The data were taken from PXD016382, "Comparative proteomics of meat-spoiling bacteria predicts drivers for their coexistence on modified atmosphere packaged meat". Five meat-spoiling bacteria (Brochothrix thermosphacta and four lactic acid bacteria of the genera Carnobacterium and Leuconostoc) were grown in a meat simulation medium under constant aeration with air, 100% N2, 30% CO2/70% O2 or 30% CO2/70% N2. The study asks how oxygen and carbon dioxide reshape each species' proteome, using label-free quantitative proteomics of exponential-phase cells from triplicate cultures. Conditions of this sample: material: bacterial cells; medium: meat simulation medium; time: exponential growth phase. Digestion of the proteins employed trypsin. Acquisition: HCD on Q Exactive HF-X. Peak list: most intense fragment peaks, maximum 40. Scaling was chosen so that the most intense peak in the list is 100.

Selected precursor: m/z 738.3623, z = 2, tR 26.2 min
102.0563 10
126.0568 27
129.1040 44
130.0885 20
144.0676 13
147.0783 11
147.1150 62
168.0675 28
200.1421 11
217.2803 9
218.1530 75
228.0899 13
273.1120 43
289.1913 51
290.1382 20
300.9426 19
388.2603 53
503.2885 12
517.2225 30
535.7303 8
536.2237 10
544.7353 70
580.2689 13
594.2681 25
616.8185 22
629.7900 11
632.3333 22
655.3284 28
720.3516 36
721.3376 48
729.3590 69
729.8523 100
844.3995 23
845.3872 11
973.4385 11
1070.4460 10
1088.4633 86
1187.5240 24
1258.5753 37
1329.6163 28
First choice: QDREVTDEDVAAK, probability 99%
Modified residues: none
Formula: C59H98N18O26
Intensity explained: 70%
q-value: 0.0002
Organism: Carnobacterium maltaromaticum
Explained peaks:
102.0563 10 Imm-E
126.0568 27 none
129.1040 44 y1-H2O
130.0885 20 y1-NH3
144.0676 13 none
147.0783 11 none
147.1150 62 y1
168.0675 28 none
200.1421 11 y2-H2O
217.2803 9 none
218.1530 75 y2
228.0899 13 none
273.1120 43 none
289.1913 51 y3
290.1382 20 none
300.9426 19 none
388.2603 53 y4
503.2885 12 y5
517.2225 30 none
535.7303 8 b9-H2O^2
536.2237 10 b9-NH3^2
544.7353 70 b9^2
580.2689 13 none
594.2681 25 b10^2
616.8185 22 y11^2
629.7900 11 b11^2
632.3333 22 y6
655.3284 28 none
720.3516 36 none
721.3376 48 none
729.3590 69 b6
729.8523 100 precursor-NH3^2
844.3995 23 none
845.3872 11 none
973.4385 11 b8
1070.4460 10 b9-H2O
1088.4633 86 b9
1187.5240 24 b10
1258.5753 37 b11
1329.6163 28 b12